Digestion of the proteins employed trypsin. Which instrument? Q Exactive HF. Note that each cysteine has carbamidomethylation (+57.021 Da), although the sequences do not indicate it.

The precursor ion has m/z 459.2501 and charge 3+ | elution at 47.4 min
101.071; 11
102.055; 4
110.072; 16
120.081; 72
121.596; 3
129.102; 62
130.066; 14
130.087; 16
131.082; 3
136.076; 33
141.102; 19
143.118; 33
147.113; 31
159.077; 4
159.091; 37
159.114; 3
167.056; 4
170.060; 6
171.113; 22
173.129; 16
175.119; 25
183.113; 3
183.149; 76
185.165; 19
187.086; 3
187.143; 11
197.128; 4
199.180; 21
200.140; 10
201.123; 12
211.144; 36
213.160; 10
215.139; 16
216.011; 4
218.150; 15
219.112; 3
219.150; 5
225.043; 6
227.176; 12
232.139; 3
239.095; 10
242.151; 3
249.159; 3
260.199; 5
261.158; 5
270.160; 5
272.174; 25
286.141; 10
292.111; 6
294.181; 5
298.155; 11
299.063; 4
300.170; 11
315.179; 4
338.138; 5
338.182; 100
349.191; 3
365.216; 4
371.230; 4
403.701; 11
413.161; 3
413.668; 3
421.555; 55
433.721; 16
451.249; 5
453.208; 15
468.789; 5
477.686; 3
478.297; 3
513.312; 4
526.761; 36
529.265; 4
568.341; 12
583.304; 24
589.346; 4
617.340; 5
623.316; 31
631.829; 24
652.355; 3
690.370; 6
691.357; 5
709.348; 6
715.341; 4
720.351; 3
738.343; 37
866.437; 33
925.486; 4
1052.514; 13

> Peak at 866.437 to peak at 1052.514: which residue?
The gap comes to 186.077. The residue that fits is tryptophan (W), residue mass 186.079.

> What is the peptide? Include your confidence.
#1 IPLWKDGLDYR (high, 99%)

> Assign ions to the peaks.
[(136.076, "immonium Y"), (143.118, "int. GL-CO"), (159.091, "immonium W"), (171.113, "int. GL"), (175.119, "y1"), (183.149, "a2"), (211.144, "b2"), (272.174, "int. LW-CO"), (286.141, "int. DGL"), (300.170, "int. LW"), (315.179, "int. WK"), (338.182, "y2"), (421.555, "y10^3+"), (433.721, "y7^2+"), (453.208, "y3"), (526.761, "y8^2+"), (583.304, "y9^2+"), (623.316, "y5"), (631.829, "y10^2+"), (738.343, "y6"), (866.437, "y7"), (1052.514, "y8")]